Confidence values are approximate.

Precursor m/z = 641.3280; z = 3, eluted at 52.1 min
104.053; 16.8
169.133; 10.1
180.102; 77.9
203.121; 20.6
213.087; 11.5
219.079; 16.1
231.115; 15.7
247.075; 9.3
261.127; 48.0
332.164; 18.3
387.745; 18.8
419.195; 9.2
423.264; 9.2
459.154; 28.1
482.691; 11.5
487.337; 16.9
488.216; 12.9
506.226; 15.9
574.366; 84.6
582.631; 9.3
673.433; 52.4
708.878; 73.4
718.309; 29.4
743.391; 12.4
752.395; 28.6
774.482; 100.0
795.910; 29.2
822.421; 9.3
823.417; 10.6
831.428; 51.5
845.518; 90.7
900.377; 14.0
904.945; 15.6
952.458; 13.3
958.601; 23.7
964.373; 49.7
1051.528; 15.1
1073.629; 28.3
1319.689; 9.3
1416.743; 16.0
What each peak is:
ion	m/z
y4	487.337
y5 +S	574.366
y6 +V	673.433
y7 +T	774.482
y7(2+)	387.745
y8 +A	845.518
y8(2+)	423.264
y9 +L	958.601
y10 +D	1073.629
y12 +DM	1319.689
y13 +P	1416.743
y13(2+)	708.878
y14(2+) +S	752.395
y15(2+) +S	795.910
y16(2+) +A	831.428
y17(2+) +M[Oxidation]	904.945
b2 +IM[Oxidation]	261.127
b3 +A	332.164
b4 +S	419.195
b5 +S	506.226
b7 +PD	718.309
b9 +MD	964.373
y14-H2O(2+)	743.391
y16-H2O(2+)	822.421
b5-H2O	488.216
b9-CH4SO	900.377
internal PD	213.087
internal M[Oxidation]A	219.079
internal DM	247.075
internal PDMD	459.154
immonium M	104.053
Rank 1: IM[Oxidation]ASSPDMDLATVSALRK
Confidence: very strong, 99%
Modified residues: oxidation on M2
Chemical formula: C80H140N22O28S2
Calculated mass: 1920.9649 Da
Error: -1.4 ppm
Backbone bonds with an ion: 14 of 17
Species: Homo sapiens
Measured neutral mass: 1920.962 Da

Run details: The sample was sourced from Homo sapiens. Protein digestion was performed with trypsin. The spectra were recorded with HCD fragmentation.